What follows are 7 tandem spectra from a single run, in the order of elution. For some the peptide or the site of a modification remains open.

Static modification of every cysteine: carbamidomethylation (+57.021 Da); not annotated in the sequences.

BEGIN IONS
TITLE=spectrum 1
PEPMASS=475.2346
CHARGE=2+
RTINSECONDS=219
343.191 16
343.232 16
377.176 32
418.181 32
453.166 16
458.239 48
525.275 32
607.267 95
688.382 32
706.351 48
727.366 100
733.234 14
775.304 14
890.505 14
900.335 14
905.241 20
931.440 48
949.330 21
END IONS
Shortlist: no reliable match

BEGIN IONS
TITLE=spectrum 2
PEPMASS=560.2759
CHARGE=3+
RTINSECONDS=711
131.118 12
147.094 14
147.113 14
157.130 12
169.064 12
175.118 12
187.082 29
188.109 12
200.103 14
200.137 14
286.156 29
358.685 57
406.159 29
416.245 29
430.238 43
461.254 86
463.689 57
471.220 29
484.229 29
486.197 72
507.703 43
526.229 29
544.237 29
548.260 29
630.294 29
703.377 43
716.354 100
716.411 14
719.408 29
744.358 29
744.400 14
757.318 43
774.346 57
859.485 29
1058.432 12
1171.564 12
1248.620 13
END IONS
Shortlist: unknown

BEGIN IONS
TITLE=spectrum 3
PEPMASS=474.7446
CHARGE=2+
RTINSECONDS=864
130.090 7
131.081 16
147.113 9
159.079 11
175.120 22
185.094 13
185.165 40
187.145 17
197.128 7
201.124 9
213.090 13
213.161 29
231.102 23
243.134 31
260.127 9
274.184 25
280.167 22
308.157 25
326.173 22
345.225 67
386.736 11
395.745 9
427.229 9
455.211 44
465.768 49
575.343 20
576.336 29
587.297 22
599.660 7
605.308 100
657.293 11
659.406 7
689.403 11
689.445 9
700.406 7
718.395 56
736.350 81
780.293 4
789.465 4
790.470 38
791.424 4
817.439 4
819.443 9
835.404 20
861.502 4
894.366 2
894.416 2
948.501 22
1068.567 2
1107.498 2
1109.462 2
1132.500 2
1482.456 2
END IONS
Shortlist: {"ETLEMAVR": "highly likely, 95%"}
Modified residues: none | Chemical formula: C39H69N11O14S | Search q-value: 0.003 | Order taken from the database: E4-M5
Assignments: 175.12 [y1], 274.18 [y2], 345.23 [y3], 605.31 [y5], 718.40 [y6], 819.44 [y7], 231.10 [b2], 587.30 [y5-H2O], 213.09 [b2-H2O], 326.17 [b3-H2O], 455.21 [b4-H2O], 657.29 [b6-H2O], 243.13 [int LE]

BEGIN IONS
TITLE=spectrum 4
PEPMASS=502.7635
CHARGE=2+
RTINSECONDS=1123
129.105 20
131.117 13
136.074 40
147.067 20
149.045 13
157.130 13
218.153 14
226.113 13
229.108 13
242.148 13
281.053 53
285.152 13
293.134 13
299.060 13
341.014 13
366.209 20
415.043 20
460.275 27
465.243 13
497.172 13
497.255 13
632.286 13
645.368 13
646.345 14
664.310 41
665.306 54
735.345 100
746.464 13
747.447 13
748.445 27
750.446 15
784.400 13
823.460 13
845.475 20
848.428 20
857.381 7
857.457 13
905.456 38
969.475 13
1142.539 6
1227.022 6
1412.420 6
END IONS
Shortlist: {"VGLAYYYR": "highly likely, 85%", "none of these": "less likely, 15%"}
Modified residues: none | Chemical formula: C49H69N11O12 | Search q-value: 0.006 | Order taken from the database: Y5-R8
Assignments: 664.31 [y4], 735.35 [y5], 848.43 [y6], 905.46 [y7], 242.15 [int GLA], 136.07 [immonium Y]

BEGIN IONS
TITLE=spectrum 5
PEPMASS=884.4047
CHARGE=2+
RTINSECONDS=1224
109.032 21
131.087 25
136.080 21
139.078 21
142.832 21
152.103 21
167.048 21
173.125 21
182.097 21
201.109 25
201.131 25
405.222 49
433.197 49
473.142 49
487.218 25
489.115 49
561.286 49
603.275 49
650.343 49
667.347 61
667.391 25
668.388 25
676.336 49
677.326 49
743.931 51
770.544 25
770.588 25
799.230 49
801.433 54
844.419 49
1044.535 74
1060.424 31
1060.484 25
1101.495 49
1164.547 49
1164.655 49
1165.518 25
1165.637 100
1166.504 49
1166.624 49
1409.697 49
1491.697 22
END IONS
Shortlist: unknown

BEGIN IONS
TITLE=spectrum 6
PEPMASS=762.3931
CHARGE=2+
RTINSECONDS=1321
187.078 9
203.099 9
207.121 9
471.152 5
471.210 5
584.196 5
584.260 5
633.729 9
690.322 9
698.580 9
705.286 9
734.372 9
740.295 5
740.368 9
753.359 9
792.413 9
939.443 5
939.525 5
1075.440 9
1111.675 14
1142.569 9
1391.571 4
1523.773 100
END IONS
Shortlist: no peptide assigned

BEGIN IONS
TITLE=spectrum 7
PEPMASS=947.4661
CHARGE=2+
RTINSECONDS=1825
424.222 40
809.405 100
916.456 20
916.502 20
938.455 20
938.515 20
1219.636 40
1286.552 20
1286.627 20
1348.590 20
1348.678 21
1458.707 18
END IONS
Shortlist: {"FEPTAEQLAEVEAFANK": "highly likely, 90%"}
Modified residues: none | Chemical formula: C85H128N20O29 | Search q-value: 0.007 | Order taken from the database: F1-E2, P3-A5, Q7-L8, A9-K17
Assignments: 1219.64 [y11], 1348.68 [y12], 809.41 [y15^2+], 916.46 [b8], 938.46 [precursor-H2O^2+]

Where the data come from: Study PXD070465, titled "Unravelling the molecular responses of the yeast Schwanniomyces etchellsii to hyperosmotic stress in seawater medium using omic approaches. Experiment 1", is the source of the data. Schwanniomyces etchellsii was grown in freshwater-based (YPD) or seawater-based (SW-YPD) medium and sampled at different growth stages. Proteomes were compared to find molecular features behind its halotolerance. The sample was digested using trypsin. The spectra were recorded on TripleTOF 6600+.